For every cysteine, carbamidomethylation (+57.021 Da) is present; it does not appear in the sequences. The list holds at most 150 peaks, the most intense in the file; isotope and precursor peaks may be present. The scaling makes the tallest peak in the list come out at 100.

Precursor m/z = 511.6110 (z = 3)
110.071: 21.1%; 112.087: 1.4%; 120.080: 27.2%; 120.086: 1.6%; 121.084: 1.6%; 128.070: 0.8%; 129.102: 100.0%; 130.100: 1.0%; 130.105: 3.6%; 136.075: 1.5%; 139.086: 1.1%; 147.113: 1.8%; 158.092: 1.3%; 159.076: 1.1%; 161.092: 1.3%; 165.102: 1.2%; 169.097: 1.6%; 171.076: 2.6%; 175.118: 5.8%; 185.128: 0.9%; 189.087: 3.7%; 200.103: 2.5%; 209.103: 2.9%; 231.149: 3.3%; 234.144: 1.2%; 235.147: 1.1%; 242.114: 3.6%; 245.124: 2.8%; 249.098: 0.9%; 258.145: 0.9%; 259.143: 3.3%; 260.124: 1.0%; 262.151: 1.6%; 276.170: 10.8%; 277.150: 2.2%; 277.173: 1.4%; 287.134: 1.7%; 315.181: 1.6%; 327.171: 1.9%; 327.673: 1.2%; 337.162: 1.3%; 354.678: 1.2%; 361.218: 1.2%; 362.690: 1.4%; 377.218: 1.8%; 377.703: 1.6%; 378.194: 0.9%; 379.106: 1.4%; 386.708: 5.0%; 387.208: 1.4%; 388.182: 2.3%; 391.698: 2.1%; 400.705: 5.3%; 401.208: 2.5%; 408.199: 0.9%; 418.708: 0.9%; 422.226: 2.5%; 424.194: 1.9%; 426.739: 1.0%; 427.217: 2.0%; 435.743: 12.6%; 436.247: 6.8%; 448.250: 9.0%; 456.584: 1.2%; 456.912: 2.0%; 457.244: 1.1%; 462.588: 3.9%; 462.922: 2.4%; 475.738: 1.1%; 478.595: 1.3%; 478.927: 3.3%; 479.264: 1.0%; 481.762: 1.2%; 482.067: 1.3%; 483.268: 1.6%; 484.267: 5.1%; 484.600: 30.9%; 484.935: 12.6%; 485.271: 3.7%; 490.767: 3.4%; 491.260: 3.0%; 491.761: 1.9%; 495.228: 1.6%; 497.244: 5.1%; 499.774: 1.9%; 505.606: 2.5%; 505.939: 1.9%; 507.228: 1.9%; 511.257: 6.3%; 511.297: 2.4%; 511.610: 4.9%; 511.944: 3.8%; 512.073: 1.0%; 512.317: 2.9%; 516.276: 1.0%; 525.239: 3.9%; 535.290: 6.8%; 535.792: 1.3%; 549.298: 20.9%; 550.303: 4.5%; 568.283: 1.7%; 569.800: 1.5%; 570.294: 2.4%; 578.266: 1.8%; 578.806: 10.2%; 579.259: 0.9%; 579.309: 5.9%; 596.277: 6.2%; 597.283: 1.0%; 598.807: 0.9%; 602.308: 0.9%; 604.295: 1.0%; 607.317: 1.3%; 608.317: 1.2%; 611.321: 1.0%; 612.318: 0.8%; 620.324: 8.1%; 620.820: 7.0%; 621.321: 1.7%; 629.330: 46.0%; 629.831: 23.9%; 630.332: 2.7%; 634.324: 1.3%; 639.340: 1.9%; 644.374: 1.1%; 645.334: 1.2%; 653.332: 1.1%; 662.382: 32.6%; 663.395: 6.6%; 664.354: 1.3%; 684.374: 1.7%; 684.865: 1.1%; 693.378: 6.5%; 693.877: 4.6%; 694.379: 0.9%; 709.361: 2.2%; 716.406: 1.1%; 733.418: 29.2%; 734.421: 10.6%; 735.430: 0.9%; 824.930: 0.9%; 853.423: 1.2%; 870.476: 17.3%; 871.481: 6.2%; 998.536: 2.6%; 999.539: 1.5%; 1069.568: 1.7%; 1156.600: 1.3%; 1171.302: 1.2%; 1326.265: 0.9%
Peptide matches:
1. FKTSAQHALTSVSR, confident
Chemical formula: C66H109N21O21
Error: +0.3 ppm
Matched intensity: 62%
Bonds covered: 13 of 13
Species: Homo sapiens
Residues whose order the peaks leave open: none
Matched peaks: imm H 110.07; imm R-17 112.09; imm F 120.08; imm F iso1 121.08; y1-17 158.09; internal SA 159.08; internal TS-28 161.09; internal TS-18 171.08; y1 175.12; internal AL 185.13; internal TS 189.09; internal AQ 200.10; internal HA 209.10; internal TSA-18 242.11; y2-17 245.12; b2-17 259.14; internal TSA 260.12; y2 262.15; b2 276.17; b2 iso1 277.17; internal SAQ 287.13; internal AQH 337.16; y3 361.22; b3 377.22; internal TSAQ 388.18; b7-18^2 391.70; b7^2 400.71; b7^2 iso1 401.21; internal AQHA 408.20; internal SAQH 424.19; y8-18^2 426.74; b8-18^2 427.22; y8^2 435.74; y8^2 iso1 436.25; y4 448.25; y13^3 462.59; y13^3 iso1 462.92; y9-18^2 490.77; y9-17^2 491.26; y9-17^2 iso1 491.76; y9^2 499.77; precursor-18^3 505.61; precursor-18^3 iso1 505.94; precursor^3 511.61; precursor^3 iso1 511.94; b5 535.29; y5 549.30; y5 iso1 550.30; y11-18^2 569.80; y11-17^2 570.29; y11^2 578.81; y11^2 iso1 579.31; y12-18^2 620.32; y12-18^2 iso1 620.82; y12-18^2 iso2 621.32; y12^2 629.33; y12^2 iso1 629.83; y12^2 iso2 630.33; y6-18 644.37; b6-18 645.33; y6 662.38; y13-18^2 684.37; y13-17^2 684.87; y13^2 693.38; y13^2 iso1 693.88; y13^2 iso2 694.38; y7 733.42; y7 iso1 734.42; y7 iso2 735.43; b8-18 853.42; y8 870.48; y8 iso1 871.48; y9 998.54; y9 iso1 999.54; y10 1069.57; y11 1156.60

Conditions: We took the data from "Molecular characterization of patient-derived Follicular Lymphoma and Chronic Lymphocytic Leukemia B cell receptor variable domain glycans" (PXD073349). Sample origin: Homo sapiens. Experimental condition: material: B cell receptor immunoglobulin (gel band); isotype: IgG. The protease here was trypsin. The experiment used Orbitrap Exploris 480 as its mass spectrometer.